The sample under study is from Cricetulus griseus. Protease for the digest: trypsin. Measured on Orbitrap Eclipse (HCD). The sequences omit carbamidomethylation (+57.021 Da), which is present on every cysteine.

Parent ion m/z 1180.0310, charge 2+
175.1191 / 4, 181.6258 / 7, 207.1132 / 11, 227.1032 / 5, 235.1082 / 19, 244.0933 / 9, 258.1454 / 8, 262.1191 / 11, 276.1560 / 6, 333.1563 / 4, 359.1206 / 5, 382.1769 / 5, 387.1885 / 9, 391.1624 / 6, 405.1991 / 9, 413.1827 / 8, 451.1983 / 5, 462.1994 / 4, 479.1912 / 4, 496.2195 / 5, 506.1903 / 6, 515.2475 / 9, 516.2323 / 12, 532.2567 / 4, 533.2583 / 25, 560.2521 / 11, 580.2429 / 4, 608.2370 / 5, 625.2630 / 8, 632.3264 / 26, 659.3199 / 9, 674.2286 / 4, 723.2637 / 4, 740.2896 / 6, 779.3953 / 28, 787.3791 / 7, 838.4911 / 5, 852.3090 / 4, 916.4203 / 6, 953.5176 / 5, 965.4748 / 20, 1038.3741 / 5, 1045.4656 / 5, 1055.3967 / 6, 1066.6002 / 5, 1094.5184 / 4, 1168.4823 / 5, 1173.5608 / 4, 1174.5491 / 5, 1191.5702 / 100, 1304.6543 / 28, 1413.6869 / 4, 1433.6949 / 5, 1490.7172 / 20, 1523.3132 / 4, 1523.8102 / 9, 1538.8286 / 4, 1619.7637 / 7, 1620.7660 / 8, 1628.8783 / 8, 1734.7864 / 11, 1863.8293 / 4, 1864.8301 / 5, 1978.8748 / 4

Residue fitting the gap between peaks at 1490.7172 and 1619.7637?
That is a gap of 129.0465, so it matches glutamate (E) (residue mass 129.0426).

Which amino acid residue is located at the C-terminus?
Lysine [K].

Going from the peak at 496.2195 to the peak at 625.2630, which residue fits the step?
Gap: 129.0435 | Match: glutamate (E) | Residue mass: 129.0426

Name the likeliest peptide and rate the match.
YAFNEDEGELPEWFVQEEK
Estimated confidence: 99%

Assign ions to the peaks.
y9 1191.57, y6 779.40, y10 1304.65, y5 632.33, y4 533.26, y12 1490.72, y7 965.47, b2 235.11, y4-NH3 516.23, int(FN) 262.12, y14 1734.79, a2 207.11, int(PEWF) 560.25, int(NE) 244.09, y4-H2O 515.25, int(PEWFV) 659.32, y3 405.20, y3-H2O 387.19, int(PEW) 413.18, y13 13C 1620.77, y2-H2O 258.15, b5 625.26, y13 1619.76, int(PEWFVQ) 787.38, b9 1055.40, int(FNE) 391.16, int(FNED) 506.19, y2 276.16, b6 740.29, int(NED) 359.12, b4 496.22, b3 382.18, y9-NH3 1174.55, b10 1168.48, y15 13C 1864.83, b5-NH3 608.24, y11 1433.69, b9-NH3 1038.37, int(PE) 227.10, y9-H2O 1173.56, b6-NH3 723.26, y8 1094.52, int(AFNE) 462.20, int(AFN) 333.16, b7-NH3 852.31, b4-NH3 479.19, y15 1863.83

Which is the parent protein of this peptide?
pre-rRNA processing protein FTSJ3 (Ftsj3, G3HCU9), residues 675 to 693.